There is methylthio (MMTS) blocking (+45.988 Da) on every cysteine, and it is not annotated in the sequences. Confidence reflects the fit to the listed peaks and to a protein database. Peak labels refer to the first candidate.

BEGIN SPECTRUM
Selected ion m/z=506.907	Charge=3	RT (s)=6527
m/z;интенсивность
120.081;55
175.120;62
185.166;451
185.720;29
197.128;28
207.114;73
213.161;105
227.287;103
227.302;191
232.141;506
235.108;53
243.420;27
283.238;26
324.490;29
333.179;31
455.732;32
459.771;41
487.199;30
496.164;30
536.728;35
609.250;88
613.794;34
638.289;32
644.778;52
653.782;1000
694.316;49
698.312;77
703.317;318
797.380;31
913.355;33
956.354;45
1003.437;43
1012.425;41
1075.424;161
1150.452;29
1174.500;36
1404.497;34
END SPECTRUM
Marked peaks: [(175.120, "y1 +R"), (232.141, "y2 +G"), (496.164, "y4 +CD"), (609.250, "y5 +L"), (487.199, "y9 2+"), (536.728, "y10 2+ +V"), (653.782, "y12 2+ +SF"), (703.317, "y13 2+ +V"), (213.161, "b2 +IV"), (956.354, "y9-NH3"), (644.778, "y12-H2O 2+"), (694.316, "y13-H2O 2+"), (185.166, "a2"), (207.114, "internal SF-CO"), (235.108, "internal SF"), (120.081, "Imm-F")]
Candidate: IVSFVGGIDLCDGR with a sodium ion in place of a proton (+21.982 Da); the site is not settled, likely or IVSFVGGLDLCDGR plus a sodium ion in place of a proton (+21.982 Da), site not determined, long shot
Observed mass: 1517.699 Da

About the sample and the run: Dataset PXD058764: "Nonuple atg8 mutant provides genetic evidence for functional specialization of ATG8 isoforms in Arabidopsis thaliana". Species: Arabidopsis thaliana. Sample conditions: strain: Col-0; material: seedlings, 7-day-old; extract: streptavidin pull-down of biotinylated proteins, on-bead trypsin digest. Proteins were subjected to digestion with trypsin. Instrument = Orbitrap Exploris 480; fragmentation = HCD.